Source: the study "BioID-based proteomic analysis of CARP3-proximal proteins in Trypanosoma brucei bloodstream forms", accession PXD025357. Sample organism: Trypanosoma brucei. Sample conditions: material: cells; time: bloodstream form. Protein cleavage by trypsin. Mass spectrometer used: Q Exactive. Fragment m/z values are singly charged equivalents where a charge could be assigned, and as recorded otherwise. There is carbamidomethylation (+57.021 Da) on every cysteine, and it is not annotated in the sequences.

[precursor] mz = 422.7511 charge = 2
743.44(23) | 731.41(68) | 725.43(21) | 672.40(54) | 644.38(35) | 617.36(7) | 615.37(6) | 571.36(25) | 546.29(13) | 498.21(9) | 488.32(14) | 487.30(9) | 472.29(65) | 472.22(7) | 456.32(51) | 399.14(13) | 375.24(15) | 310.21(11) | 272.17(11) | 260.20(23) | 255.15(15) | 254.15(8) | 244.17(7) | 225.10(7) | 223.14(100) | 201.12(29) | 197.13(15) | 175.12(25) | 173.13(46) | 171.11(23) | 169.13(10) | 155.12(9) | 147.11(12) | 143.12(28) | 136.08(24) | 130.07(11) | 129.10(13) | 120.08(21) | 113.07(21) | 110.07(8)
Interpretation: LSGMPVLK, 99%
Calculated monoisotopic mass: 843.4888 Da
Backbone bonds with an ion: 5 of 7
Protein's organism: Trypanosoma brucei
What each peak is: 129.10 = y1-H2O | 147.11 = y1 | 173.13 = a2 | 201.12 = b2 | 260.20 = y2 | 310.21 = int. PVL | 456.32 = y4 | 644.38 = y6 | 731.41 = y7